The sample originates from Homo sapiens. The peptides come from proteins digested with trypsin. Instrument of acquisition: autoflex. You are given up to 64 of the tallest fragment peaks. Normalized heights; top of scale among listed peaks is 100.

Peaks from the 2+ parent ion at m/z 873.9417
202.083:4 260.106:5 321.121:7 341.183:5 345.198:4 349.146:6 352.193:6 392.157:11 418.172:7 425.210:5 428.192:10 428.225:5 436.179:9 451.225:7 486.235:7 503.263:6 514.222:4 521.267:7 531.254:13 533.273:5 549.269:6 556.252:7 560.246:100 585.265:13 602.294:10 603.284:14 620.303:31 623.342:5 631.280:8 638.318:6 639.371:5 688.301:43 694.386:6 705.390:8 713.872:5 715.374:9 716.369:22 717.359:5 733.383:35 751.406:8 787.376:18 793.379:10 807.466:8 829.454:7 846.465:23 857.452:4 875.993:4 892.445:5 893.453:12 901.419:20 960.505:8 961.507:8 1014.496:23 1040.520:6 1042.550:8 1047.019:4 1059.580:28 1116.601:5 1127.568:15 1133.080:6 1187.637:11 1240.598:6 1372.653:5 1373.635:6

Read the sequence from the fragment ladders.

The 2+ precursor ion, m/z 873.9417, has neutral mass 1745.869 Da.

y ladder as read from the C-terminus, with water plus a proton (19.018) as the base:
y 321.121: +302.103 = residues left unassigned
y 392.157: +71.036 = A
y 560.246: +168.089 = a gap that could be A + P
y 631.280: +71.034 = A
y 688.301: +57.021 = G
y 787.376: +99.075 = V
y 901.419: +114.043 = N
y 1014.496: +113.077 = L/I
y 1127.568: +113.072 = L/I
Gap between the last y ion and the whole peptide (MH+): 619.31 = residues left unassigned

The b ladder begins at 1.007 (a proton) and is read from the N-terminus:
b2 202.083: +201.076 = a gap that could be N + S
b3 349.146: +147.063 = F
b4 436.179: +87.033 = S
b5 549.269: +113.090 = L/I
b6 620.303: +71.034 = A
b7 733.383: +113.080 = L/I
b8 846.465: +113.082 = L/I
b9 960.505: +114.040 = N
b10 1059.580: +99.075 = V
b11 1116.601: +57.021 = G
b12 1187.637: +71.036 = A

Together the steps give {201.076}FSLALLNVGA{168.089}A{302.103}, with each open stretch written as its mass. Leu and Ile weigh the same, so both are written L.

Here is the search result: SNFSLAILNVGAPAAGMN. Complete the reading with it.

SN weighs 201.075, for the gap of 201.076.
PA weighs 168.090, for the gap of 168.089.
GMN weighs 302.105, for the gap of 302.103.
The peptide's calculated mass is 1745.877 Da.

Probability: 99%
Fragment matches:
* 321.121 = y3
* 392.157 = y4
* 560.246 = y6
* 631.280 = y7
* 688.301 = y8
* 787.376 = y9
* 901.419 = y10
* 1014.496 = y11
* 1127.568 = y12
* 202.083 = b2
* 349.146 = b3
* 436.179 = b4
* 549.269 = b5
* 620.303 = b6
* 733.383 = b7
* 846.465 = b8
* 960.505 = b9
* 1059.580 = b10
* 1116.601 = b11
* 1187.637 = b12
* 418.172 = b4-H2O
* 531.254 = b5-H2O
* 602.294 = b6-H2O
* 603.284 = b6-NH3
* 715.374 = b7-H2O
* 716.369 = b7-NH3
* 829.454 = b8-NH3
* 1042.550 = b10-NH3
* 521.267 = a5
* 705.390 = a7
* 260.106 = internal AGM
* 428.192 = internal PAAGM
* 961.507 = b9 isotope